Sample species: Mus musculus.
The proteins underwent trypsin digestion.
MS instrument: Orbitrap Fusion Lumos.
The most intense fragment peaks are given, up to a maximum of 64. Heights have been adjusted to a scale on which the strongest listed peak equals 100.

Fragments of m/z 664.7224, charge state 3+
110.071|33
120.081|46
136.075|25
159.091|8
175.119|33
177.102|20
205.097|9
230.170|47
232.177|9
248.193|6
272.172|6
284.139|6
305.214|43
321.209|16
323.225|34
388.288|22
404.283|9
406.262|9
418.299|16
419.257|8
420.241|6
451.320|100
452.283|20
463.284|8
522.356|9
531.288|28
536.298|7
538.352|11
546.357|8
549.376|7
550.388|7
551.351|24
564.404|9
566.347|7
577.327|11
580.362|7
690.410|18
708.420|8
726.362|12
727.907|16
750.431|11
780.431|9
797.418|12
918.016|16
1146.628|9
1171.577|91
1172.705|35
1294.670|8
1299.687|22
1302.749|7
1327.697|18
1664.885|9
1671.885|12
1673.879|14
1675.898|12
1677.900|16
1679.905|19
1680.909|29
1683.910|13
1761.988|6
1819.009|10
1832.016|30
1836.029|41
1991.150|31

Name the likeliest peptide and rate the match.
[+304.2071]-NGTLPWLRPDSK[+304.2071], probability 99%

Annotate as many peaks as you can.
451.320 is y1+, 538.352 is y2+, 750.431 is y4+, 1302.749 is y8+, 708.420 is y9++, 419.257 is b1+, 577.327 is b3+, 690.410 is b4+, 727.907 is b10++, 159.091 is W immonium, 305.214 is tag ion